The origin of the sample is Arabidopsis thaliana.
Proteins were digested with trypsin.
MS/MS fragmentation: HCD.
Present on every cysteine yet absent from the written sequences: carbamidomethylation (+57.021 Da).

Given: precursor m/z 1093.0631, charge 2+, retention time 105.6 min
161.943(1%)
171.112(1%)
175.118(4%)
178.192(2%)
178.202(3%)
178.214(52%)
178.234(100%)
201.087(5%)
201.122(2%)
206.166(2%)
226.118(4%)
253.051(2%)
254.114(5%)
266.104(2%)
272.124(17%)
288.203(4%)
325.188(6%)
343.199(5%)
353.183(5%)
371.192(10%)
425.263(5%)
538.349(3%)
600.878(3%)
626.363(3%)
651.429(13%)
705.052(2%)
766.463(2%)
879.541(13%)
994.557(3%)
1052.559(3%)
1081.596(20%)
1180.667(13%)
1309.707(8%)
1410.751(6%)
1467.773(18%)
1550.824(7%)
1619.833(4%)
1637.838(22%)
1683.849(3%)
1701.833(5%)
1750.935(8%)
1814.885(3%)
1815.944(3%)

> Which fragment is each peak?
y15-CH4SO 1637.84; y9 1081.60; y13 1467.77; b3 272.12; y7 879.54; y5 651.43; y10 1180.67; b4 371.19; y16-CH4SO 1750.94; y11 1309.71; y14-CH4SO 1550.82; y12 1410.75; a4 343.20; y3 425.26; b4-H2O 353.18; y15 1701.83; b2 201.09; b3-H2O 254.11; y1 175.12; y2 288.20; y8 994.56; y4 538.35; y15-H2O 1683.85; y6 766.46; internal-IS 201.12; internal-AV 171.11

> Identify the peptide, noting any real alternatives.
EAAVISM(+15.99)GTEVSDLDLLHIR, confident

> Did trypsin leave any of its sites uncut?
None.